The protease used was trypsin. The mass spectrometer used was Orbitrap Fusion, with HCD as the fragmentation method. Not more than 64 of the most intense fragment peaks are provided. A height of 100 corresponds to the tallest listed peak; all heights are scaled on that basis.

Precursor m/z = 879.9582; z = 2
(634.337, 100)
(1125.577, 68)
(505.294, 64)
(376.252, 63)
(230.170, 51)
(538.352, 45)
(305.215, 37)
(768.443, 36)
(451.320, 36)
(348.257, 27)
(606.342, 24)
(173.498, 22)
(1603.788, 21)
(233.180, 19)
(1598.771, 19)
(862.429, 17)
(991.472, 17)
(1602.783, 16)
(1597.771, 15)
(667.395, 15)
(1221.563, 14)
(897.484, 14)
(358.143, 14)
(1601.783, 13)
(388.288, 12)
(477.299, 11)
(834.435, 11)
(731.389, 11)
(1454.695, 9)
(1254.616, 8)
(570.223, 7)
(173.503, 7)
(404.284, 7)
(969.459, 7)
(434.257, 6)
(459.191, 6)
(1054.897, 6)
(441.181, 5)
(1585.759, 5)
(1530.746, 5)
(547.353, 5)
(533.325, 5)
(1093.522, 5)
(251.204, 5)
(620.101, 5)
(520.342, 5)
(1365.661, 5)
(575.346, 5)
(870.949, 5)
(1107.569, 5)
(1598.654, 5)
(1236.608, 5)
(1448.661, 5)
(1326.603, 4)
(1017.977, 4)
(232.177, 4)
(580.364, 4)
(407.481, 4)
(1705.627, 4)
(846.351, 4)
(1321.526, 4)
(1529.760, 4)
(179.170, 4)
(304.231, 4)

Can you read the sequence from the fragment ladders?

The neutral mass calculated from the precursor m/z 879.9582 and charge 2+ is 1757.902 Da.

Here is the y series, read from the C-terminus and starting from water plus a proton (19.018):
y1 451.320: +432.302 = K(+304.21)
y2 538.352: +87.032 = S
y3 667.395: +129.043 = E
y4 768.443: +101.048 = T
y5 897.484: +129.041 = E
y7 1125.577: +228.093 = a gap that fits D + L/I, or E + V, or M + P, or N + N (order open)
y8 1254.616: +129.039 = E
The gap from the last y ion to the whole peptide (MH+) is 504.29, which corresponds to a gap that fits A + E, after taking off the terminal +304.21 (order open)

In the b series, reading runs from the N-terminus and begins at a proton (1.007):
b1 376.252: +375.245 = A with the terminal +304.21
b2 505.294: +129.042 = E
b3 634.337: +129.043 = E
b4 731.389: +97.052 = P
b5 862.429: +131.040 = M
b6 991.472: +129.043 = E
b8 1221.563: +230.091 = a gap that fits E + T, or M + V (order open)
Spacing between the final b ion and MH+ minus water: 519.34 = a gap that fits K(+304.21) + S (order open)

Peptide: [TMTpro]-AEEPMETESK[TMTpro] | calculated mass: 1757.900 Da.

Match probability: 0.99
Matched peaks: 305.22 whole tag | 348.26 a1 | 358.14 EPM internal | 376.25 b1 | 451.32 y1 | 459.19 PMET internal | 477.30 a2 | 505.29 b2 | 520.34 y2-H2O | 538.35 y2 | 606.34 a3 | 634.34 b3 | 667.40 y3 | 731.39 b4 | 768.44 y4 | 834.44 a5 | 862.43 b5 | 870.95 precursor-H2O²⁺ | 897.48 y5 | 991.47 b6 | 1107.57 y7-H2O | 1125.58 y7 | 1221.56 b8 | 1236.61 y8-H2O | 1254.62 y8 | 1365.66 y9-H2O